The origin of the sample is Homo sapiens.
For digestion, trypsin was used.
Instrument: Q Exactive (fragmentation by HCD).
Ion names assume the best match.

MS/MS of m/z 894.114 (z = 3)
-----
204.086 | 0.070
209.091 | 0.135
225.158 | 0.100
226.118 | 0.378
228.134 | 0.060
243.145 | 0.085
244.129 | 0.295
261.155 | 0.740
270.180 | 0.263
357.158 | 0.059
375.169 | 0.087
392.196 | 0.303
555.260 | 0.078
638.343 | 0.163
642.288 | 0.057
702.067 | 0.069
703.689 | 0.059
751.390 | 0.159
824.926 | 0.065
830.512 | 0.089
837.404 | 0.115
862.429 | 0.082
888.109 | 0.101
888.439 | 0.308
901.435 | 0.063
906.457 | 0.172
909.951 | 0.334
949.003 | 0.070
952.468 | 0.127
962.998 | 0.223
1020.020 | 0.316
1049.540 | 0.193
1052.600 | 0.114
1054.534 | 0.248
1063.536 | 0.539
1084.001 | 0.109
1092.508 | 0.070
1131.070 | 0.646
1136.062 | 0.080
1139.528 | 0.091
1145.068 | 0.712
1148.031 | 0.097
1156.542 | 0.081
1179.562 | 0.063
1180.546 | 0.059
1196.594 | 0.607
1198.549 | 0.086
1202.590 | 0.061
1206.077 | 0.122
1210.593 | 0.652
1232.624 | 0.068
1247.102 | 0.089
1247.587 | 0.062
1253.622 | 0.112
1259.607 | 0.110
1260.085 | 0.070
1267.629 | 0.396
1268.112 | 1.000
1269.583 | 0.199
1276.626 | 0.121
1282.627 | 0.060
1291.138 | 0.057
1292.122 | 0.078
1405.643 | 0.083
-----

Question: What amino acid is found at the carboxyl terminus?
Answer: K (lysine).

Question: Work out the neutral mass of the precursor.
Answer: Computed: 2679.320 Da. Method: (m/z − 1.00728) × 3.

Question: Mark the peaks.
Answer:
261.155: y2 +NK
392.196: y3 +M
555.260: y4 +Y
642.288: y5 +S
1405.643: y11
909.951: y14²⁺ +RTR
1092.508: y17²⁺ +YSD
1156.542: y18²⁺ +Q
1206.077: y19²⁺ +V
837.404: y20³⁺ +V
1291.138: y21²⁺ +A
270.180: b3 +VAV
862.429: b8
638.343: b11²⁺ +RTR
751.390: b13²⁺ +PE
824.926: b14²⁺ +F
906.457: b15²⁺ +Y
962.998: b16²⁺ +L
1020.020: b17²⁺ +N
1063.536: b18²⁺ +S
1145.068: b19²⁺ +Y
1210.593: b20²⁺ +M
243.145: y2-H2O
244.129: y2-NH3
375.169: y3-NH3
901.435: y14-NH3²⁺
1084.001: y17-NH3²⁺
1148.031: y18-NH3²⁺
1247.102: y20-NH3²⁺
1054.534: b18-H2O²⁺
1136.062: b19-H2O²⁺
888.109: precursor-H2O³⁺
888.439: precursor-NH3³⁺
228.134: internal VQ

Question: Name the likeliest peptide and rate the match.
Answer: VAVVQYSDRTRPEFYLNSYMNK (near certain, 99%)